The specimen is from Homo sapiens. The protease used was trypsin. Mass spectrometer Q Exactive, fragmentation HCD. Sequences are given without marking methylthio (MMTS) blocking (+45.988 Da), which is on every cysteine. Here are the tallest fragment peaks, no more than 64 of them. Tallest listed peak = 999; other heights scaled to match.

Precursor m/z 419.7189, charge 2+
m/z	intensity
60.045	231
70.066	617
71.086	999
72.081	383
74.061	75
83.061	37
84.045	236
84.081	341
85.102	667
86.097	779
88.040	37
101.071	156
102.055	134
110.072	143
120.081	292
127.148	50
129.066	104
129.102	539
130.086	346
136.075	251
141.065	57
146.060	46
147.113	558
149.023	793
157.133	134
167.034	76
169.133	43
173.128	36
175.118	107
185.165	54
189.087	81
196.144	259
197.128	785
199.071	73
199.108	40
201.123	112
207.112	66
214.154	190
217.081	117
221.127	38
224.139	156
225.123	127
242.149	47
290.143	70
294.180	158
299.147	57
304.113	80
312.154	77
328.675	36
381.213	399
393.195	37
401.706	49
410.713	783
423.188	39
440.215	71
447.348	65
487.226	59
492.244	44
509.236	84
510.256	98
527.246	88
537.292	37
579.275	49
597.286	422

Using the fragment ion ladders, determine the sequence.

Charge 2+ and m/z 419.7189 put the neutral mass of the precursor at 837.423 Da.

In the y series, reading runs from the C-terminus and begins at water plus a proton (19.018):
y1 147.113: +128.095 = K
y2 294.180: +147.067 = F
y3 381.213: +87.033 = S
y4 510.256: +129.043 = E
y5 597.286: +87.030 = S
End of the y ladder to MH+: 241.14 = maybe L/I + Q; order not shown

Reading, N- to C-terminus: <gap 241.14>SESFK (unresolved stretches are given as masses).

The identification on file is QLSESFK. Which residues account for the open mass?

- QL: calculated 241.143, observed 241.14
The peptide's calculated mass is 837.423 Da.

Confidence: 0.99
Identified fragments: 60.05 [imm S]; 84.05 [imm E-18]; 84.08 [imm K-17]; 86.10 [imm L/I]; 101.07 [a1]; 102.06 [imm E]; 120.08 [imm F]; 129.10 [y1-18]; 130.09 [y1-17]; 147.11 [y1]; 214.15 [a2]; 224.14 [b2-18]; 225.12 [b2-17]; 242.15 [b2]; 290.14 [y5-18^2+]; 294.18 [y2]; 299.15 [y5^2+]; 304.11 [internal SES]; 312.15 [b3-17]; 381.21 [y3]; 410.71 [parent-18^2+]; 440.22 [b4-18]; 492.24 [y4-18]; 510.26 [y4]; 527.25 [b5-18]; 579.28 [y5-18]; 597.29 [y5]